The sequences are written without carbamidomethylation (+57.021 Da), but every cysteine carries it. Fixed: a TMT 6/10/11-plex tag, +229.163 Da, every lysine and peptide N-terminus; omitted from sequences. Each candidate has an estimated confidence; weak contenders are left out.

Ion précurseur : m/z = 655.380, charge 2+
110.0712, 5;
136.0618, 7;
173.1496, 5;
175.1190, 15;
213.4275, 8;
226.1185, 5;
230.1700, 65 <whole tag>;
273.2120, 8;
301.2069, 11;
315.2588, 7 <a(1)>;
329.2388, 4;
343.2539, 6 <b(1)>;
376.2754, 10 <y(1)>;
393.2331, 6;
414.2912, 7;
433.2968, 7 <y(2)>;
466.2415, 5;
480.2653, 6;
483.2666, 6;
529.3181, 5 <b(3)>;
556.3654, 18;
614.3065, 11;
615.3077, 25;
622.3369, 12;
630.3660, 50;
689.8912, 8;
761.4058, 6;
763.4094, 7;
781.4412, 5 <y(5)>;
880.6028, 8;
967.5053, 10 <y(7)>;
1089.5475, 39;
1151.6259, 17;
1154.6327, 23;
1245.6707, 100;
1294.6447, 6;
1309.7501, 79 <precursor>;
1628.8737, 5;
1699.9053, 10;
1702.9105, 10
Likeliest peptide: IGEGQYGK - 0.90
Mods: only the fixed ones | Protein: Mitogen-activated protein kinase kinase kinase 4 (MAP3K4, Q9Y6R4)

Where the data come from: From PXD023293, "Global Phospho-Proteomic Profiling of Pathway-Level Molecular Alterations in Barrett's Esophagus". This one is from Homo sapiens. Protease: trypsin. Which instrument? Q Exactive HF-X. Processing: isotope clusters collapsed and converted to charge 1; other peaks left as measured.